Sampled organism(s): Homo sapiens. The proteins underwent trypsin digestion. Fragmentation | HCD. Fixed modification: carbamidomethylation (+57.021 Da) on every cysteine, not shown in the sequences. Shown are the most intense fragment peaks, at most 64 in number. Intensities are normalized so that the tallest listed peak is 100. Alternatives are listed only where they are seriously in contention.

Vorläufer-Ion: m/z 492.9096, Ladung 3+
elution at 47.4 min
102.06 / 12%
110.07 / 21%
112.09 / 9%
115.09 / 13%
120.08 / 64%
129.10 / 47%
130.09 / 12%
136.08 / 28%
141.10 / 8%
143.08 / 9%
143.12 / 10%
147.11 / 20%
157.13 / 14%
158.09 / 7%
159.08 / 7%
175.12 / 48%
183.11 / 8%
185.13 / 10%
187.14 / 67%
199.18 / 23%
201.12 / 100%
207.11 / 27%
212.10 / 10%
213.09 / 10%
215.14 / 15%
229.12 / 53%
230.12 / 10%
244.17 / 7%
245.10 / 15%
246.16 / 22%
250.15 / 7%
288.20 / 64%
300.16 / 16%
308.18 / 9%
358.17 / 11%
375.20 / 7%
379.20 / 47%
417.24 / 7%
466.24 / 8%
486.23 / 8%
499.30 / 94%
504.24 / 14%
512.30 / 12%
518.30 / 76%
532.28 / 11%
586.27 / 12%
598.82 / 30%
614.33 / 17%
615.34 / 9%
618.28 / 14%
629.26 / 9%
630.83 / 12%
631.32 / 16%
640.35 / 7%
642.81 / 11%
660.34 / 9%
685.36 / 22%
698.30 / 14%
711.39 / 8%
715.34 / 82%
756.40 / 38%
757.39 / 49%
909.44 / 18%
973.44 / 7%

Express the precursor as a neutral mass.
1475.707 Da = 3 × (m/z − 1.00728).

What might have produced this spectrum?
KIEFPM(ox)PNEEAR
ID confidence: 99%

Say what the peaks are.
102.06 = imm. E | 112.09 = imm. R-NH3 | 120.08 = imm. F | 158.09 = y1-NH3+ | 175.12 = y1+ | 246.16 = y2+ | 308.18 = b5++ | 358.17 = y6++ | 375.20 = y3+ | 486.23 = y4-H2O+ | 504.24 = y4+ | 518.30 = b4+ | 618.28 = y5+ | 715.34 = y6+

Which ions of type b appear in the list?
b4 and b5.

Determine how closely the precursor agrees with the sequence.
The calculated m/z is 492.9099, so the error is -0.6 ppm.

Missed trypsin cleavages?
Missed sites: 1, after K1.

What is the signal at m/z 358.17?
m/z 358.17 corresponds to y6++, i.e. the last 6 residues (PNEEAR), charge 2+.